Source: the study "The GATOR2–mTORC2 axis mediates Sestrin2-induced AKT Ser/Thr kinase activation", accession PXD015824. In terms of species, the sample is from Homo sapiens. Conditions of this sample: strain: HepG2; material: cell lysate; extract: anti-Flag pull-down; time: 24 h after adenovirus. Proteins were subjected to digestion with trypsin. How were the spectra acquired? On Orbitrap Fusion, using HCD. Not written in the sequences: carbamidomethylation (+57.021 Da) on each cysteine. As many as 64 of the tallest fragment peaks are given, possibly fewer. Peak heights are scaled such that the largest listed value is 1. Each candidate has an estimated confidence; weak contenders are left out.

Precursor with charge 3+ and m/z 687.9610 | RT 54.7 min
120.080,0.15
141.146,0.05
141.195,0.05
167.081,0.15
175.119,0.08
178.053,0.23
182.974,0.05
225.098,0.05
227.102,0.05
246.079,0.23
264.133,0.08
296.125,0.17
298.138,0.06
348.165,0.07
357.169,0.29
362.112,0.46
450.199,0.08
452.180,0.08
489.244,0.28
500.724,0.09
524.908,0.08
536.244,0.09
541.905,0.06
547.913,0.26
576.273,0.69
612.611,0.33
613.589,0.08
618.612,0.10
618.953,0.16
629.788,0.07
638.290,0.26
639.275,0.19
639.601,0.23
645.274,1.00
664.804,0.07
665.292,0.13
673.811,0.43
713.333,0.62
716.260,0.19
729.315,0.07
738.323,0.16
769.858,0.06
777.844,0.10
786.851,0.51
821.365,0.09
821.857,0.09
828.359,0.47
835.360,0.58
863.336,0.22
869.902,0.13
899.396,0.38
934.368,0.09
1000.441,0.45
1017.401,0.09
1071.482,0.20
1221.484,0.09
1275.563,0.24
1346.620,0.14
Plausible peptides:
1) SHYLM[Oxidation]HNYPAFMM[Oxidation]EMK | 0.35
2) SHYLM[Oxidation]HNYPAFM[Oxidation]MEMK | 0.30
3) SHYLM[Oxidation]HNYPAFMMEM[Oxidation]K | 0.15
4) anything else | 0.20
These differ only in where the modification sits.
Observed mass: 2060.861 Da
Peak identities (top candidate): 1000.441: y_8 | 500.724: y_8++ | 639.275: y_10++ | 225.098: b_2 | 899.396: b_7 | 450.199: b_7++ | 828.359: b_13++ | 120.080: imm(F)